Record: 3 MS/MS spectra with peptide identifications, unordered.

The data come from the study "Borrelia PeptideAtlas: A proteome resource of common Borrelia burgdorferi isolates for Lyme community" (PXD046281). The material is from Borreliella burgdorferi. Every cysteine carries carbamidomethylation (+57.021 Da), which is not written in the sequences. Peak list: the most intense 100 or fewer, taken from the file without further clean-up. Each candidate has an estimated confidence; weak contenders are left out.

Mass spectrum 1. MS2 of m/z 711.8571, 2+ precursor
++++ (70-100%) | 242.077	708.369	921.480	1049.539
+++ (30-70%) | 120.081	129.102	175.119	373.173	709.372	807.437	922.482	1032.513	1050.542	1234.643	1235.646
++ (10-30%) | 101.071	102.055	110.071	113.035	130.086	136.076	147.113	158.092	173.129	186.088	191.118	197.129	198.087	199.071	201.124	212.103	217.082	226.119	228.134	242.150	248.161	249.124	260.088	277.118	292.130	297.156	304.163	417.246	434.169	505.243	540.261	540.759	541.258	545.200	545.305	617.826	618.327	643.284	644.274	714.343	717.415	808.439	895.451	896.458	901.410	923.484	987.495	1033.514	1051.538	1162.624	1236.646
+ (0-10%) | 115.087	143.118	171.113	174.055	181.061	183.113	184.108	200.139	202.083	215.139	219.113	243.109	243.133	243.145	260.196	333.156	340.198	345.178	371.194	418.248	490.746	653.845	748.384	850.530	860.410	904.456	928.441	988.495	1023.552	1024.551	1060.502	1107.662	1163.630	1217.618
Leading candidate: (ac)-SEIQNVYQIER at M+2 (prob. 0.90)
Fragment annotation:
Q immonium: 101.071
a1: 102.055
Y immonium: 136.076
y1-NH3: 158.092
y1: 175.119
y2: 304.163
int. EIQ: 371.194
y3: 417.246
y3 M+1: 418.248
int. QNVY: 505.243
y4: 545.305
y5: 708.369
y5 M+1: 709.372
y6: 807.437
y6 M+1: 808.439
y7-NH3: 904.456
y7: 921.480
y7 M+1: 922.482
y7 M+2: 923.484
y8-NH3: 1032.513
y8-NH3 M+1: 1033.514
y8: 1049.539
y8 M+1: 1050.542
y8 M+2: 1051.538
y9: 1162.624
y9 M+1: 1163.630

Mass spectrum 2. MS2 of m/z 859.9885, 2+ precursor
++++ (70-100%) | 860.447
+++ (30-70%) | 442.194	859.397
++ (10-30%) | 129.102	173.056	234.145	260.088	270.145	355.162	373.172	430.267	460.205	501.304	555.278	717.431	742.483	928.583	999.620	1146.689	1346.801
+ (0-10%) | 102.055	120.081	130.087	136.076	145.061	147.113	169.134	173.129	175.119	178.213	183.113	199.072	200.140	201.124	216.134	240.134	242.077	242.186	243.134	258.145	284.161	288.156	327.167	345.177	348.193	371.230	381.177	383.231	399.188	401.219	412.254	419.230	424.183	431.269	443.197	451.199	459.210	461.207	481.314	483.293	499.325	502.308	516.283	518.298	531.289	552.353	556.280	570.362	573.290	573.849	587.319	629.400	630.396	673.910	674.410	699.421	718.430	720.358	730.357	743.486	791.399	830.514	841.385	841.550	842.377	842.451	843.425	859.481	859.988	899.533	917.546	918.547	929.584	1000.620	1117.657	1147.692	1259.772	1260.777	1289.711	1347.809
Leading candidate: (ac)-ESISLFASVLKAPVSK at M+1 (prob. 0.99)
Fragment annotation:
E immonium: 102.055
F immonium: 120.081
y1-H2O: 129.102
y1-NH3: 130.087
y1: 147.113
y2-H2O: 216.134
y2: 234.145
int. ASV-H2O: 240.134
int. ASV: 258.145
int. SIS-H2O: 270.145
int. PVS: 284.161
int. SIS: 288.156
int. SLF: 348.193
int. ASVL: 371.230
y4-H2O: 412.254
int. SLFA: 419.230
y4: 430.267
y4 M+1: 431.269
b4: 459.210
y5-H2O: 483.293
y5: 501.304
y5 M+1: 502.308
y11(2+): 573.849
y6: 629.400
y6 M+1: 630.396
y13(2+): 673.910
y13(2+) M+1: 674.410
y7: 742.483
y7 M+1: 743.486
y8: 841.550
precursor(2+): 859.481
precursor(2+) M+1: 859.988
y9: 928.583
y9 M+1: 929.584
y10: 999.620
y10 M+1: 1000.620
y11: 1146.689
y11 M+1: 1147.692
y12: 1259.772
y12 M+1: 1260.777
y13: 1346.801
y13 M+1: 1347.809

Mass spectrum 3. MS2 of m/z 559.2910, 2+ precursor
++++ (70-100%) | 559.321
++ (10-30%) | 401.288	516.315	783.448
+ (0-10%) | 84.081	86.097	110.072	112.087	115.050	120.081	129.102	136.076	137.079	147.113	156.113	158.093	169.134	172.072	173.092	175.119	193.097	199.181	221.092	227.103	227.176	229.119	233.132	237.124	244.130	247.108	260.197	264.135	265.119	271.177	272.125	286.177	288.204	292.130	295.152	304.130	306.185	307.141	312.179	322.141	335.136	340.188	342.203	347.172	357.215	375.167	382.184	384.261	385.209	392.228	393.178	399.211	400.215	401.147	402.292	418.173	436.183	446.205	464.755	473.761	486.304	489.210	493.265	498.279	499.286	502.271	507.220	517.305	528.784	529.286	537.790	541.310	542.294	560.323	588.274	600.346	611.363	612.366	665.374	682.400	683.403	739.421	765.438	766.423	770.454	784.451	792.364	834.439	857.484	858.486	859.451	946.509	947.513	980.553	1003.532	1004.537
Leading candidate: (ac)-AGYTAIVSHR at M+1 (prob. 0.90)
Fragment annotation:
L/I immonium: 86.097
H immonium: 110.072
R-NH3 immonium: 112.087
Y immonium: 136.076
Y immonium M+1: 137.079
y1-NH3: 158.093
y1: 175.119
int. TAI: 286.177
y2-NH3: 295.152
int. GYT-H2O: 304.130
y5(2+): 306.185
y2: 312.179
int. GYT: 322.141
y3-NH3: 382.184
y7(2+): 392.228
int. GYTA: 393.178
y3: 399.211
y3 M+1: 400.215
y8-H2O(2+): 464.755
y8(2+): 473.761
y9-H2O(2+): 493.265
y4: 498.279
y4 M+1: 499.286
y9(2+): 502.271
y5: 611.363
y5 M+1: 612.366
y6-NH3: 665.374
y6: 682.400
y6 M+1: 683.403
y7-H2O: 765.438
y7-NH3: 766.423
y7: 783.448
y7 M+1: 784.451
y8: 946.509
y8 M+1: 947.513
y9: 1003.532
y9 M+1: 1004.537